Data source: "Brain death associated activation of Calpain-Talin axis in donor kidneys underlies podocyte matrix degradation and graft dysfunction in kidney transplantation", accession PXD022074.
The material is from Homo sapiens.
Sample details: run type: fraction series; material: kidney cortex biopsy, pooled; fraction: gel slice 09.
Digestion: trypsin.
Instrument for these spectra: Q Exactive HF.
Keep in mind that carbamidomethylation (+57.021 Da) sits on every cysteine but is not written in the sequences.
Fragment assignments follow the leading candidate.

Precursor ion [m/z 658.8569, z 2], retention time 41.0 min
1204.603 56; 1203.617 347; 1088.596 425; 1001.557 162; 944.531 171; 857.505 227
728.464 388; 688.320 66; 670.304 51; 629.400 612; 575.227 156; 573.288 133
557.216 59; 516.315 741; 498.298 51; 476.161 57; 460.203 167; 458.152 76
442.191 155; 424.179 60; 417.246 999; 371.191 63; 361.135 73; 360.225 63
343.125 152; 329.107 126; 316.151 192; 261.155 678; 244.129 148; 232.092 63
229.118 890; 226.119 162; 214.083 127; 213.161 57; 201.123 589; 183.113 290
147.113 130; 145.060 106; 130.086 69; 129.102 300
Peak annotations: 147.113 (y1 +K) | 261.155 (y2 +N) | 360.225 (y3 +V) | 417.246 (y4 +G) | 516.315 (y5 +V) | 629.400 (y6 +I) | 728.464 (y7 +V) | 857.505 (y8 +E) | 944.531 (y9 +S) | 1001.557 (y10 +G) | 1088.596 (y11 +S) | 1203.617 (y12 +D) | 229.118 (b2 +ID) | 316.151 (b3 +S) | 460.203 (b5 +GS) | 688.320 (b7 +EV) | 129.102 (y1-H2O) | 130.086 (y1-NH3) | 244.129 (y2-NH3) | 442.191 (b5-H2O) | 670.304 (b7-H2O) | 201.123 (a2) | 145.060 (int SG) | 213.161 (int VI) | 214.083 (int SGS-H2O) | 232.092 (int SGS) | 361.135 (int SGSE)
What it could be:
  IDSGSEVIVGVNK (secure, 99%)
Share of listed intensity explained: 85%
Bond coverage: 12 of 12
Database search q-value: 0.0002
From protein: Methylmalonyl-CoA mutase, mitochondrial (MMUT, P22033)
Protein positions: 479-491
Species: Homo sapiens